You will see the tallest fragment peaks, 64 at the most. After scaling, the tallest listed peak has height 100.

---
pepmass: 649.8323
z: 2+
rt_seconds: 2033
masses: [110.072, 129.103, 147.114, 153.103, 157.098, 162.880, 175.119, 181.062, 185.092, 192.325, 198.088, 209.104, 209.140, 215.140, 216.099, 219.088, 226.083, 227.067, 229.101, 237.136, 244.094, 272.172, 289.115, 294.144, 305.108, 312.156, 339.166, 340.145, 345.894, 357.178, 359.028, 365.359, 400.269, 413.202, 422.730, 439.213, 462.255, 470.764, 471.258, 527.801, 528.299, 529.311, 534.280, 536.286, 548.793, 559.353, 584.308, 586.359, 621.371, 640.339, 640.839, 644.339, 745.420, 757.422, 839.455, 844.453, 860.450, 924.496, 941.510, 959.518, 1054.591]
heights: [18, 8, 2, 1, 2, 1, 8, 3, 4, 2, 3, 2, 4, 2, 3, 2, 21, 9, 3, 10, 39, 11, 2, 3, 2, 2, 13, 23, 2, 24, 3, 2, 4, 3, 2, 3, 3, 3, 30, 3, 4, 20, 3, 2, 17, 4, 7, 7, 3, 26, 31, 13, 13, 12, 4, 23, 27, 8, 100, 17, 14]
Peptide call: QDLPSLDEKPR isolated at M+1
Conf.: probable
Explained intensity: 66%; Bonds covered: 9 of 10; Source protein: Heat shock protein 105 kDa (HSPH1, Q92598); Species: Homo sapiens
Fragment ions:
* 157.098 = internal PS-CO
* 175.119 = y1+
* 185.092 = internal PS
* 216.099 = a2+
* 226.083 = b2-H2O+
* 227.067 = b2-NH3+
* 244.094 = b2+
* 272.172 = y2+
* 339.166 = b3-H2O+
* 357.178 = b3+
* 400.269 = y3+
* 413.202 = internal DLPS
* 422.730 = y7++
* 462.255 = y8-H2O++
* 471.258 = y8++
* 527.801 = y9++
* 528.299 = y9++ M+1
* 529.311 = y4+
* 640.339 = precursor-H2O++
* 640.839 = precursor-H2O++ M+1
* 644.339 = y5+
* 757.422 = y6+
* 844.453 = y7+
* 941.510 = y8+
* 1054.591 = y9+

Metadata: Sample organism: Homo sapiens. Digestion: trypsin. Fragmentation type: HCD.